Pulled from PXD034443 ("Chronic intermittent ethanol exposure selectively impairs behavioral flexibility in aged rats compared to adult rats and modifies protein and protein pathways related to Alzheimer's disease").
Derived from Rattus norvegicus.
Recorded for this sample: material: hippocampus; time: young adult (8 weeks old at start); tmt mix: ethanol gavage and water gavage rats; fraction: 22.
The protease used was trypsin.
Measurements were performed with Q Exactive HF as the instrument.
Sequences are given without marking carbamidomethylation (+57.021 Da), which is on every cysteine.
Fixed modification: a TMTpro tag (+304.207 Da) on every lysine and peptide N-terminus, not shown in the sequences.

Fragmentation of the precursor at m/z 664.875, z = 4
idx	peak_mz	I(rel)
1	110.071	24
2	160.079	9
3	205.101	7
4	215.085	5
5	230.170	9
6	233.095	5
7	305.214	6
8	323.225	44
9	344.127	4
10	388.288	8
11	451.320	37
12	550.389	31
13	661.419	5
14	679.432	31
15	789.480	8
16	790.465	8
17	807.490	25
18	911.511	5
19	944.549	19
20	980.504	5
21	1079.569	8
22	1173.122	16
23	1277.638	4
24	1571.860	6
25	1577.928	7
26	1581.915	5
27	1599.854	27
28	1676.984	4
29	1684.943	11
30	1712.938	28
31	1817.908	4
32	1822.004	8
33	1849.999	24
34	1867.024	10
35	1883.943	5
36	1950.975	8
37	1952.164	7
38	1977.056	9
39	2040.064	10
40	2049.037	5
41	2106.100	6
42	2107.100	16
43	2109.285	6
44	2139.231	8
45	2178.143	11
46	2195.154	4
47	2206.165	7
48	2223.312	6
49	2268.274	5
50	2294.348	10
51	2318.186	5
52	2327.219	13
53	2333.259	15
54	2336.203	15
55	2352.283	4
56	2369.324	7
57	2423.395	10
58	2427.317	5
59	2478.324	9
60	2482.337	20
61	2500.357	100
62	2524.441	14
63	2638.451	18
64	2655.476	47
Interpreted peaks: 451.32 -> y1 +K | 550.39 -> y2 +V | 679.43 -> y3 +E | 807.49 -> y4 +Q | 944.55 -> y5 +H | 1599.85 -> b9 | 1712.94 -> b10 +L | 1850.00 -> b11 +H | 2107.10 -> b13 +QE | 2206.17 -> b14 +V | 661.42 -> y3-H2O | 789.48 -> y4-H2O | 790.47 -> y4-NH3 | 1571.86 -> a9 | 1684.94 -> a10 | 1822.00 -> a11 | 110.07 -> Imm-H | 305.21 -> cleaved tag
Ranked matches:
- MTEADKVSELHQEVK (0.90)
Calculated monoisotopic mass: 2655.4723 Da
Explained intensity: 37%
Cleavages seen: 6 of 14
Measured neutral mass: 2655.471 Da
Termini: one end was not made by the enzyme